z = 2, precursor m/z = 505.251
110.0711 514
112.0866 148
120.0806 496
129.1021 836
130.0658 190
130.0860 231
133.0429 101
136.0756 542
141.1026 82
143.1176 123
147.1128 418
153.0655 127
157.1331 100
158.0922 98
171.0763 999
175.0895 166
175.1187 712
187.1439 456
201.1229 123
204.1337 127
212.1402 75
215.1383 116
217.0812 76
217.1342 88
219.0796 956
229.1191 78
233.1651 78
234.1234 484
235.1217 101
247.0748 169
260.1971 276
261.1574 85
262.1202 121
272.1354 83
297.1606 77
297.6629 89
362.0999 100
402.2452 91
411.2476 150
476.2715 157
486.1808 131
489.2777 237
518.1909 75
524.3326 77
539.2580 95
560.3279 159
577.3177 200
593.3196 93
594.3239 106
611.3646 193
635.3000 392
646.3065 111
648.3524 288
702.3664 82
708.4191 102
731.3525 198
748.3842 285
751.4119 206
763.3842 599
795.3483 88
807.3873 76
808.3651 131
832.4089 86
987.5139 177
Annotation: 120.0806 [imm. F] | 129.1021 [y1-18] | 130.0860 [y1-17] | 147.1128 [y1] | 204.1337 [y2] | 234.1234 [a2] | 262.1202 [b2] | 635.3000 [y6] | 731.3525 [y7-17] | 748.3842 [y7]
Candidate: NFLSTNEGK
ID confidence: 98%
Formula: C43H68N12O16 | Monoisotopic mass: 1008.4876 Da | Matched intensity: 25% | Taxon: Mus musculus | Precursor neutral mass: 1008.487 Da
Probably co-isolated: QEYDESGPSIVHR/3 at m/z 506.24, with 175.1187 [y1] | 411.2476 [y3] | 524.3326 [y4] | 611.3646 [y5] | 708.4191 [y6]

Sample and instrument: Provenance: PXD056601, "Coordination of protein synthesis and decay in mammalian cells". The sample was prepared from Mus musculus. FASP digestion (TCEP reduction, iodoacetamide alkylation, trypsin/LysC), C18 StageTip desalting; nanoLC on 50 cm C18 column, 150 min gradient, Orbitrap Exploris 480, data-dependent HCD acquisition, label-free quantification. The proteins underwent trypsin digestion. Acquisition: HCD on Orbitrap Exploris 480.